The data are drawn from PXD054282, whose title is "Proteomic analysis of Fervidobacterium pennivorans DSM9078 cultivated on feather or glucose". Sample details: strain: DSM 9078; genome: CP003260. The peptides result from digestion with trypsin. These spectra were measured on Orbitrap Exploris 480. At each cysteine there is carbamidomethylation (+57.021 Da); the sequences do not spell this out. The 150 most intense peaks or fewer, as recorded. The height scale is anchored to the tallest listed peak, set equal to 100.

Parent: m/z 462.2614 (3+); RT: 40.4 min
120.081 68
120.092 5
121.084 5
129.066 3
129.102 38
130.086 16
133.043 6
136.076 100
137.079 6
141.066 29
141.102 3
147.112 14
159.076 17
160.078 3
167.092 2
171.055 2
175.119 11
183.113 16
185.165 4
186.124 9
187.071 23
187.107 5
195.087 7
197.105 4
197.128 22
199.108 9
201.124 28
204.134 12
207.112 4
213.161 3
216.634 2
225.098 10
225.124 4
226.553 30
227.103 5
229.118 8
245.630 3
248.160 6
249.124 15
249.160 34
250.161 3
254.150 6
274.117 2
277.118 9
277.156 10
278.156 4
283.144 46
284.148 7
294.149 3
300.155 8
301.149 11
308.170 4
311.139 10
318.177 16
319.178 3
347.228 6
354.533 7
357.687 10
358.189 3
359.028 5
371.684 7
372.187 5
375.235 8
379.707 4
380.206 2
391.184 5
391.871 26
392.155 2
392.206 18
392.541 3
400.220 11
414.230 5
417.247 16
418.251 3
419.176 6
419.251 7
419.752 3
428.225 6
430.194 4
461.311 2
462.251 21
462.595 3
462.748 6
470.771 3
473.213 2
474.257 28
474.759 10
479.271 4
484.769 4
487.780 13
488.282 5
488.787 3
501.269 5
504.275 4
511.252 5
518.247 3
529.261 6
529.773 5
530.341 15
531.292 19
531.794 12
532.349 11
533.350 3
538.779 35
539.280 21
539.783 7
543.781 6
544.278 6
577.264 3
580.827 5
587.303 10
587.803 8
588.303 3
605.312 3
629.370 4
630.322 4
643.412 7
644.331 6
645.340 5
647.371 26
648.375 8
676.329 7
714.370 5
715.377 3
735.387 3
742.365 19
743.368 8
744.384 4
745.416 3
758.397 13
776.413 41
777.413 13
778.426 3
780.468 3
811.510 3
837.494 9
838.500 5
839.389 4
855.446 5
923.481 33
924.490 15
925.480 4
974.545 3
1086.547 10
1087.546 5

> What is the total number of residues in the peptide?
The peptide has 13 residues.

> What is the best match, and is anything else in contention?
(-17.03)-QLVSHGHILVNGK
Confidence: almost certain, 99%

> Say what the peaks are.
129.10 = y1-H2O, 130.09 = y1-NH3, 147.11 = y1, 186.12 = y2-H2O, 187.11 = y2-NH3, 197.13 = a2, 204.13 = y2, 207.11 = b2-H2O, 225.12 = b2, 294.15 = b6-H2O++, 301.15 = y3-NH3, 308.17 = internal GHI, 318.18 = y3, 319.18 = y3 isotope, 354.53 = y10+++, 371.68 = b7++, 372.19 = b7++ isotope, 400.22 = y4-NH3, 417.25 = y4, 418.25 = y4 isotope, 419.18 = internal SHGH, 419.25 = y8++, 419.75 = y8++ isotope, 428.23 = b8++, 479.27 = y9-NH3++, 484.77 = b9++, 487.78 = y9++, 488.28 = y9++ isotope, 488.79 = y9++ 2nd isotope, 531.29 = y10++, 531.79 = y10++ isotope, 580.83 = y11++, 605.31 = b6, 643.41 = y6, 714.37 = a7, 715.38 = a7 isotope, 742.37 = b7, 743.37 = b7 isotope, 780.47 = y7, 837.49 = y8, 838.50 = y8 isotope, 855.45 = b8, 974.55 = y9
Probable second peptide in the scan: ADIYFEDGKVTK (3+), giving 187.07 = b2, 248.16 = y2, 300.16 = b3, 347.23 = y3, 532.35 = y5, 647.37 = y6, 776.41 = y7, 923.48 = y8, 1086.55 = y9